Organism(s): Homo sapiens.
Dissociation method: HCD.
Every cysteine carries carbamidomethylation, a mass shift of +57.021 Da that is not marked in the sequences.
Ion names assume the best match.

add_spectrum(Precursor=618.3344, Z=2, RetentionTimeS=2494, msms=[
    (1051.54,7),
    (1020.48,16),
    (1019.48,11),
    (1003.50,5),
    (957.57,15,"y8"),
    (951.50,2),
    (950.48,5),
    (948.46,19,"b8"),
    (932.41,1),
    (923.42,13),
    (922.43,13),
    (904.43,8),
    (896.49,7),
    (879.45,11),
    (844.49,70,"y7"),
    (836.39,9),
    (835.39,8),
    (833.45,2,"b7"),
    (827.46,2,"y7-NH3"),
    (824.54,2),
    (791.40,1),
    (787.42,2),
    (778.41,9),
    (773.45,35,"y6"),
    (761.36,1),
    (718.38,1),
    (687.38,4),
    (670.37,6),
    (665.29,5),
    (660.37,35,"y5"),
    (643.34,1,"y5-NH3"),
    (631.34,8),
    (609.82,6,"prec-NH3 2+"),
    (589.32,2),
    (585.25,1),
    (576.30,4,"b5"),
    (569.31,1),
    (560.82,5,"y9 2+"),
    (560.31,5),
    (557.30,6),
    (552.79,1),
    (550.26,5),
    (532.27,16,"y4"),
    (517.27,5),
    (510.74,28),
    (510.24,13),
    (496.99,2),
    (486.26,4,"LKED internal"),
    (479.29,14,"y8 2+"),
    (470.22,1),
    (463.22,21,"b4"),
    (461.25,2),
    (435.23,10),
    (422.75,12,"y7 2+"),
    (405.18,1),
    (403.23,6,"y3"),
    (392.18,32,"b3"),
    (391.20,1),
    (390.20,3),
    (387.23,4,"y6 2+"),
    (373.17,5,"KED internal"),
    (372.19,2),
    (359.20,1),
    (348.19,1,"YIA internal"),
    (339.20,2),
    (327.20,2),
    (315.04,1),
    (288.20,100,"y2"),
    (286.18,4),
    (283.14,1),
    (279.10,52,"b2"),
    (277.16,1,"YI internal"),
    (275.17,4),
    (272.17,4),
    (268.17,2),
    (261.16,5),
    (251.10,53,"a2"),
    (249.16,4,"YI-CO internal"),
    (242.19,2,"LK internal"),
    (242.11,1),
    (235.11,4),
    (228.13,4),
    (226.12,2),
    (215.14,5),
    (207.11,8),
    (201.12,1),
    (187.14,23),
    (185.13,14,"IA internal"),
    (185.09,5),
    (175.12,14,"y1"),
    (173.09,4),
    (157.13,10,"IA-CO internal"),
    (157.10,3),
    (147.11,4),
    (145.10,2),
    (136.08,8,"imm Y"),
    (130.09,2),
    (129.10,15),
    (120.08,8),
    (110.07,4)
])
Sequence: DYIALKEDLR (secure)
Mods: none
Formula: C55H90N14O18
Monoisotopic mass: 1234.6558 Da
Mass error: -1.2 ppm
Explained intensity: 61%
Bond coverage: 9 of 9
Observed mass: 1234.654 Da
Residues the ladder does not order: none
Probable co-eluting peptide: TLPSGLDDYPR/2 at m/z 617.31, with b2 at 215.14 | y2 at 272.17 | y3 at 435.23 | y4 at 550.26 | y5 at 665.29 | y7 at 835.39 | y8 at 922.43 | y9 at 1019.48